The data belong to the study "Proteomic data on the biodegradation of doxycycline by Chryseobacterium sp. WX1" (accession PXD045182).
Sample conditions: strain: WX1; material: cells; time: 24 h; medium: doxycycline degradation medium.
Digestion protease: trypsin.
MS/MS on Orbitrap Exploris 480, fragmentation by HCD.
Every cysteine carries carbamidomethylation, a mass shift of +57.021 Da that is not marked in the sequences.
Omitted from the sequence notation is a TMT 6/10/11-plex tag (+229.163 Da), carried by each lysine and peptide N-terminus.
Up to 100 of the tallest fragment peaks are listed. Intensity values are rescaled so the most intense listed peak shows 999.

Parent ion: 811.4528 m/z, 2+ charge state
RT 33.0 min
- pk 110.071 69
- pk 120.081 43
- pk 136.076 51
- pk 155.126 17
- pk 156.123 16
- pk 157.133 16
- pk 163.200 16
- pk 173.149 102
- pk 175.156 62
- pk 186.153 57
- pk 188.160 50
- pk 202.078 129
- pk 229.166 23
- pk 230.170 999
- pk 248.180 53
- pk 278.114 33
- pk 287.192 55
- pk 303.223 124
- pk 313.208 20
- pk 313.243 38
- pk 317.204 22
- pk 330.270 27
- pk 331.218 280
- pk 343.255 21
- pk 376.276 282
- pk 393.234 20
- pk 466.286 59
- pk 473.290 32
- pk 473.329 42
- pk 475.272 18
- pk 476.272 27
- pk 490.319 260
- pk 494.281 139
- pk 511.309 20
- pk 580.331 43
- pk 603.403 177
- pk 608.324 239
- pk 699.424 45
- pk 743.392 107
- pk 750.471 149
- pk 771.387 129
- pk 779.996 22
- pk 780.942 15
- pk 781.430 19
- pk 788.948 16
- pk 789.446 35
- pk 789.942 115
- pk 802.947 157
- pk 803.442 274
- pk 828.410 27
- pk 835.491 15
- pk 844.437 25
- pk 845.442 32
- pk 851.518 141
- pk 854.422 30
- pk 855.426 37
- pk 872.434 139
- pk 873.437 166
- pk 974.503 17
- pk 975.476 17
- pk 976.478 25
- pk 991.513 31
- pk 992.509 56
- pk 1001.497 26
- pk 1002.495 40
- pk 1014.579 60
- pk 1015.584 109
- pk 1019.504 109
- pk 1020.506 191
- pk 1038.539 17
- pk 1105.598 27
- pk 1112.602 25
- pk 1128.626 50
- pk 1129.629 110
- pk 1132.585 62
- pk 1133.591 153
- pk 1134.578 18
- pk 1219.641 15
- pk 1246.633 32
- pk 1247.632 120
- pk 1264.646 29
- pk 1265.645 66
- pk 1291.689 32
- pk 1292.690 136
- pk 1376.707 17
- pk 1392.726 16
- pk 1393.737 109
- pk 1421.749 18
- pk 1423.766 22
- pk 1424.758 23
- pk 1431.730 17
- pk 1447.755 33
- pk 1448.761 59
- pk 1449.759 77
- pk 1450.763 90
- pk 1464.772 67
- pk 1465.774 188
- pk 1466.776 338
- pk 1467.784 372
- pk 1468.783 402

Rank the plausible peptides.
TYNYTFLNK - very strong

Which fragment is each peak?
120.081 (immonium F); 136.076 (immonium Y); 230.170 (cleaved tag); 303.223 (a1); 331.218 (b1); 376.276 (y1); 466.286 (a2); 473.290 (y2-NH3); 476.272 (b2-H2O); 490.319 (y2); 494.281 (b2); 580.331 (a3); 603.403 (y3); 608.324 (b3); 743.392 (a4); 750.471 (y4); 771.387 (b4); 802.947 (parent-NH3++); 803.442 (parent-NH3++ isotope); 844.437 (a5); 851.518 (y5); 854.422 (b5-H2O); 872.434 (b5); 991.513 (a6); 1001.497 (b6-H2O); 1014.579 (y6); 1019.504 (b6); 1128.626 (y7); 1132.585 (b7); 1246.633 (b8); 1291.689 (y8)

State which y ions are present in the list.
y1, y2, y3, y4, y5, y6, y7 and y8.

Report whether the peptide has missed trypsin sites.
Missed cleavages: none.

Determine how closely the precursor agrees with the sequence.
The calculated m/z comes out at 811.4531, for an error of -0.4 ppm.